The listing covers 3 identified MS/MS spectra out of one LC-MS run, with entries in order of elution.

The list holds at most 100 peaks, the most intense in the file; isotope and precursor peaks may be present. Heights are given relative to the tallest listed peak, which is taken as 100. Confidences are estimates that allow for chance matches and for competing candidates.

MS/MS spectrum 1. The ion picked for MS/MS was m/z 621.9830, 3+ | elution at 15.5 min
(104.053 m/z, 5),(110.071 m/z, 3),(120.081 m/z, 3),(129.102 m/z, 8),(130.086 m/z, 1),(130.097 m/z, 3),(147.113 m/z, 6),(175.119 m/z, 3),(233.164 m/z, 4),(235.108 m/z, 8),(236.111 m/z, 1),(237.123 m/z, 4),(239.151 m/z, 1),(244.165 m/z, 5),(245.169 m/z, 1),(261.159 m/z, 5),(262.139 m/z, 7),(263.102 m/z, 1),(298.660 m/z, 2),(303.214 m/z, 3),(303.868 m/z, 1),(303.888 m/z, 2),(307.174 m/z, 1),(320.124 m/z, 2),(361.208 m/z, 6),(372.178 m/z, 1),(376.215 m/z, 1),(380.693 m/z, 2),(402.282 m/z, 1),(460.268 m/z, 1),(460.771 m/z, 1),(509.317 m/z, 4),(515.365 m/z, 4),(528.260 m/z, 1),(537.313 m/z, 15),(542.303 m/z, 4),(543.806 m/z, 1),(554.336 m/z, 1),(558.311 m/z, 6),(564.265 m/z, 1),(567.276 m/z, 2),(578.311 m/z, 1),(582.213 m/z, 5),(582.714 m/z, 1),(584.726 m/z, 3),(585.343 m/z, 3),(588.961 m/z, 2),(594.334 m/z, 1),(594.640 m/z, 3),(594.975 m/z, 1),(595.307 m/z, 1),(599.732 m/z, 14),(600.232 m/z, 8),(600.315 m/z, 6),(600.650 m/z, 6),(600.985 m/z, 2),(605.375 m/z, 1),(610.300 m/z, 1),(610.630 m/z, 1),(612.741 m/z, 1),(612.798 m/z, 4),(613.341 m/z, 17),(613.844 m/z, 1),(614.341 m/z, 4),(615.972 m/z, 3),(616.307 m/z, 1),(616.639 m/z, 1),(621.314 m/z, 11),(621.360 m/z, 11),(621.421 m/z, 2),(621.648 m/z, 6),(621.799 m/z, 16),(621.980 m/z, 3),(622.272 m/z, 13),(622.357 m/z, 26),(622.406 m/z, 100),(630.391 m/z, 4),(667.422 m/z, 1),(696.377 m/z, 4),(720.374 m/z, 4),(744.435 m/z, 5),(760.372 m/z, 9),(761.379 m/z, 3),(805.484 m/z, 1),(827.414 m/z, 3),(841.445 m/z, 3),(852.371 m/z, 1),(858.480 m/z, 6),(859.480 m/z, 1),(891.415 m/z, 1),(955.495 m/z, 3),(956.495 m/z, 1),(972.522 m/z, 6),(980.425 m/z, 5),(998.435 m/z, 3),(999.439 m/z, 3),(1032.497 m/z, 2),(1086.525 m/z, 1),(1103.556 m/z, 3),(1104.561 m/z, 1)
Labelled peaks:
| m/z | ion |
|---|---|
| 147.11 | y1 +K |
| 303.21 | y2 +R |
| 402.28 | y3 +V |
| 515.37 | y4 +L |
| 630.39 | y5 +D |
| 744.44 | y6 +N |
| 858.48 | y7 +N |
| 972.52 | y8 +N |
| 1103.56 | y9 +M |
| 542.30 | b5 |
| 613.34 | b6 +A |
| 307.17 | b6^2+ |
| 760.37 | b7 +M(+15.99) |
| 380.69 | b7^2+ |
| 891.42 | b8 +M |
| 129.10 | y1-H2O |
| 130.09 | y1-NH3 |
| 841.45 | y7-NH3 |
| 955.50 | y8-NH3 |
| 1086.53 | y9-NH3 |
| 298.66 | b6-NH3^2+ |
| 696.38 | b7-CH4SO |
| 372.18 | b7-NH3^2+ |
| 827.41 | b8-CH4SO |
| 585.34 | a6 |
| 600.32 | p-CH4SO^3+ |
| 615.97 | p-NH3^3+ |
| 621.65 | p^3+ |
| 104.05 | immonium M |
| 600.65 | p-CH4SO^3+ isotope |
| 600.99 | p-CH4SO^3+ 2nd isotope |
| 614.34 | b6 isotope |
| 616.31 | p-NH3^3+ isotope |
| 616.64 | p-NH3^3+ 2nd isotope |
| 621.98 | p^3+ isotope |
| 761.38 | b7 isotope |
| 859.48 | y7 isotope |
| 956.50 | y8-NH3 isotope |
| 1104.56 | y9 isotope |
What it could be:
- LRASNAM(+15.99)MNNNDLVRK via the M+1 peak | confident
Molecular formula: C74H131N27O25S2; Calculated monoisotopic mass: 1861.9251 Da

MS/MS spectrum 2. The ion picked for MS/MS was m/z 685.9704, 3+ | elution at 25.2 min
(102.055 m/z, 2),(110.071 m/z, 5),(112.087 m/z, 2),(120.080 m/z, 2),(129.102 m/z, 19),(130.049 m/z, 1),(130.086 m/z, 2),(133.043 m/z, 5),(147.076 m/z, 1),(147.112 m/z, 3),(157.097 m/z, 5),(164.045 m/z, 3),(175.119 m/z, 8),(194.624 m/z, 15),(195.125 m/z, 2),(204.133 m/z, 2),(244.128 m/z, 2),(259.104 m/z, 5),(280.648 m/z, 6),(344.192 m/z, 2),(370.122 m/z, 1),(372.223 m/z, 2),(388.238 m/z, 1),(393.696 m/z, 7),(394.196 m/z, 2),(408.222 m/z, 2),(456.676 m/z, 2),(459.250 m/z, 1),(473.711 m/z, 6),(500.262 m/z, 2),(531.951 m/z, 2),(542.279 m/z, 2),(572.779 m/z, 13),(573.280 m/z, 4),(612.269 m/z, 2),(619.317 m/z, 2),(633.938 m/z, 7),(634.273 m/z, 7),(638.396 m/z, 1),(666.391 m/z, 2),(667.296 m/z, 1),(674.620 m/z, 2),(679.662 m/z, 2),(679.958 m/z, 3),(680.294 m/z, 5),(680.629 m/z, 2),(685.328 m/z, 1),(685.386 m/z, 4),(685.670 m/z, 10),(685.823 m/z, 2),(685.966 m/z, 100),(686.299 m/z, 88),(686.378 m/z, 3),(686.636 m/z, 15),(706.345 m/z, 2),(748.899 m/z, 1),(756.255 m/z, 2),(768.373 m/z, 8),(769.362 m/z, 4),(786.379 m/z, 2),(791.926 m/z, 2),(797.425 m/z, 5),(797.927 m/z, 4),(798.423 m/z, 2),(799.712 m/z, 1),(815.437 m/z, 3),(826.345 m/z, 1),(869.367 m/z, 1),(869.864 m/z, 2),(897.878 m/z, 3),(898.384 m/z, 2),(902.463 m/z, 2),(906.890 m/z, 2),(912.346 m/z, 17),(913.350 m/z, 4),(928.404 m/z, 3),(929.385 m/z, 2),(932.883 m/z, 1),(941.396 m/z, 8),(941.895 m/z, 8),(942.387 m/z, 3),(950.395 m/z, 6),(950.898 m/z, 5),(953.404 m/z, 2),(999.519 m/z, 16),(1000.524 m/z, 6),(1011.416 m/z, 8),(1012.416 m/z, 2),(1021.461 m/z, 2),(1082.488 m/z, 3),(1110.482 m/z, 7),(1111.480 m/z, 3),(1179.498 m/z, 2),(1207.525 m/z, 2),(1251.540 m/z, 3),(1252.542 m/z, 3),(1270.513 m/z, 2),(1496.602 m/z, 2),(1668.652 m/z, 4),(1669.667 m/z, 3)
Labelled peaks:
| m/z | ion |
|---|---|
| 175.12 | y1 +R |
| 388.24 | y3 +GR |
| 194.62 | y3^2+ |
| 280.65 | y5^2+ +GD |
| 786.38 | y7 +PE |
| 393.70 | y7^2+ |
| 473.71 | y8^2+ +C(+57.02) |
| 572.78 | y10^2+ +VV |
| 906.89 | y16^2+ |
| 950.40 | y17^2+ +S |
| 633.94 | y17^3+ |
| 157.10 | b2 +GV |
| 244.13 | b3 +S |
| 912.35 | b9 |
| 1011.42 | b10 +V |
| 1110.48 | b11 +V |
| 1270.51 | b12 +C(+57.02) |
| 1496.60 | b14 +PE |
| 1668.65 | b16 +GD |
| 941.40 | b18^2+ +GR |
| 542.28 | y5-H2O |
| 768.37 | y7-H2O |
| 769.36 | y7-NH3 |
| 928.40 | y8-H2O |
| 929.39 | y8-NH3 |
| 826.35 | y14-NH3^2+ |
| 869.37 | y15-H2O^2+ |
| 897.88 | y16-H2O^2+ |
| 932.88 | b18-NH3^2+ |
| 129.10 | a2 |
| 1082.49 | a11 |
| 679.96 | p-H2O^3+ |
| 680.29 | p-NH3^3+ |
| 685.97 | p^3+ |
| 612.27 | internal PEGDGR |
| 102.06 | immonium E |
| 112.09 | immonium R-NH3 |
| 133.04 | immonium C(cam) |
| 195.13 | y3^2+ isotope |
| 394.20 | y7^2+ isotope |
| 573.28 | y10^2+ isotope |
| 634.27 | y17^3+ isotope |
| 680.63 | p-NH3^3+ isotope |
| 686.30 | p^3+ isotope |
| 686.64 | p^3+ 2nd isotope |
| 869.86 | y15-H2O^2+ isotope |
| 898.38 | y16-H2O^2+ isotope |
| 913.35 | b9 isotope |
| 941.90 | b18^2+ isotope |
| 950.90 | y17^2+ isotope |
| 1012.42 | b10 isotope |
| 1111.48 | b11 isotope |
| 1669.67 | b16 isotope |
What it could be:
- GVSGSC(+57.02)NIDVVC(+57.02)PEGDGRR with a sodium ion in place of a proton (+21.982 Da); the site is not settled | fairly confident

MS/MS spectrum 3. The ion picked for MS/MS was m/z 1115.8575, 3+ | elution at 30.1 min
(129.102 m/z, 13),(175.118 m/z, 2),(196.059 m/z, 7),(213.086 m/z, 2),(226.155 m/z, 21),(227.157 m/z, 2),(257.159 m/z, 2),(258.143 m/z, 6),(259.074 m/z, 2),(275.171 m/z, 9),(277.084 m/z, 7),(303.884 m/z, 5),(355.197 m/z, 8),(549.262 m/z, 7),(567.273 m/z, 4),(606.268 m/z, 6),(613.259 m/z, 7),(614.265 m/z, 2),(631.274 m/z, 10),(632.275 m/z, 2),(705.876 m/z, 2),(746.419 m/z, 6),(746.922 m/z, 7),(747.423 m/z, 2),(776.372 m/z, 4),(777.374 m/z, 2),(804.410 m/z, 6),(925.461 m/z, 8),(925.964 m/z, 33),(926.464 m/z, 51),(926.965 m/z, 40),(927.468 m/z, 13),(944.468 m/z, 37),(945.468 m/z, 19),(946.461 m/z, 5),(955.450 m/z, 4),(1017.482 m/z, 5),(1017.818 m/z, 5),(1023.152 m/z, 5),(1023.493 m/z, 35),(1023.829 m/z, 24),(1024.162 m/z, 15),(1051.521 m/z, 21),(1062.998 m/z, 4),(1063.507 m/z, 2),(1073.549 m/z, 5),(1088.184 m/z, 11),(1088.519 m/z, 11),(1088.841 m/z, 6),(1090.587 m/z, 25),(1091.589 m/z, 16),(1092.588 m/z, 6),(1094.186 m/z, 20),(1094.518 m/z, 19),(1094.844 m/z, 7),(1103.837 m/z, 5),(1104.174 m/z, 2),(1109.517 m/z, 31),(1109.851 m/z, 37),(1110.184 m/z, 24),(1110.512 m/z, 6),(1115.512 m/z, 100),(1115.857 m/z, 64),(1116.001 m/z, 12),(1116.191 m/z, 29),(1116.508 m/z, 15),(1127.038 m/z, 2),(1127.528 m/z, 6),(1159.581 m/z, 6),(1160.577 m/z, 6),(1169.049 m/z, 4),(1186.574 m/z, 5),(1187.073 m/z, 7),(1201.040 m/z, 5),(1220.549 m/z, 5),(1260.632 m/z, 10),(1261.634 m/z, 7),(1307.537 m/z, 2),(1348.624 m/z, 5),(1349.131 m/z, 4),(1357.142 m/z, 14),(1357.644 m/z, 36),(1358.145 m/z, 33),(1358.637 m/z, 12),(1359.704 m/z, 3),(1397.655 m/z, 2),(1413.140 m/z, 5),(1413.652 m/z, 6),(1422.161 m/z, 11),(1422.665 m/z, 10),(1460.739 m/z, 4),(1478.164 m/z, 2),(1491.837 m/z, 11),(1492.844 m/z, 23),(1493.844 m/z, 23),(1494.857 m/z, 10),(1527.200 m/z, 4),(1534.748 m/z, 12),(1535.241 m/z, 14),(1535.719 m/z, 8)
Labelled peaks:
| m/z | ion |
|---|---|
| 275.17 | y2 +QK |
| 606.27 | y5 +SED |
| 776.37 | y7 +GL |
| 944.47 | y9 +PA |
| 1159.58 | y11 +SK |
| 1260.63 | y12 +T |
| 1359.70 | y13 +V |
| 1460.74 | y14 +T |
| 804.41 | y15^2+ +F |
| 926.46 | y17^2+ +ED |
| 1186.57 | y22^2+ |
| 1357.14 | y25^2+ +PED |
| 1023.15 | y28^3+ +PKE |
| 277.08 | b2 +EM(+15.99) |
| 631.27 | b5 +PKE |
| 1307.54 | b11 |
| 1413.14 | b26^2+ |
| 129.10 | y1-H2O |
| 257.16 | y2-H2O |
| 258.14 | y2-NH3 |
| 1127.04 | y21-H2O^2+ |
| 1127.53 | y21-NH3^2+ |
| 1348.62 | y25-NH3^2+ |
| 213.09 | b2-CH4SO |
| 259.07 | b2-H2O |
| 567.27 | b5-CH4SO |
| 613.26 | b5-H2O |
| 1109.52 | p-NH3^3+ |
| 355.20 | internal PKE |
| 614.27 | b5-H2O isotope |
| 632.28 | b5 isotope |
| 777.37 | y7 isotope |
| 926.97 | y17^2+ isotope |
| 927.47 | y17^2+ 2nd isotope |
| 945.47 | y9 isotope |
| 1023.49 | y28^3+ isotope |
| 1023.83 | y28^3+ 2nd isotope |
| 1024.16 | y28^3+ 3rd isotope |
| 1109.85 | p-NH3^3+ isotope |
| 1110.18 | p-NH3^3+ 2nd isotope |
| 1110.51 | p-NH3^3+ 3rd isotope |
| 1160.58 | y11 isotope |
| 1187.07 | y22^2+ isotope |
| 1261.63 | y12 isotope |
| 1349.13 | y25-NH3^2+ isotope |
| 1357.64 | y25^2+ isotope |
| 1358.15 | y25^2+ 2nd isotope |
| 1358.64 | y25^2+ 3rd isotope |
| 1413.65 | b26^2+ isotope |
What it could be:
- EM(+15.99)PKEPEDTYAKGEDFTVTSKPAGLSEDQK via the M+2 peak | confident
Molecular formula: C143H223N35O55S; Calculated monoisotopic mass: 3342.5449 Da

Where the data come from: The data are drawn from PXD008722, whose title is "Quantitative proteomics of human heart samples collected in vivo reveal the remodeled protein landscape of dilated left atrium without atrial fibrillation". Organism: Homo sapiens. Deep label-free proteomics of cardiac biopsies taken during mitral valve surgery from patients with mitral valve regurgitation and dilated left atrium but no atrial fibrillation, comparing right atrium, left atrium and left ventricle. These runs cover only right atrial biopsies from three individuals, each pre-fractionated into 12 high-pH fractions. The sample: material: right atrium biopsy; clinical group: mitral valve regurgitation; fraction: 8. enzyme=trypsin. Spectra were acquired by HCD fragmentation; the instrument was Q Exactive.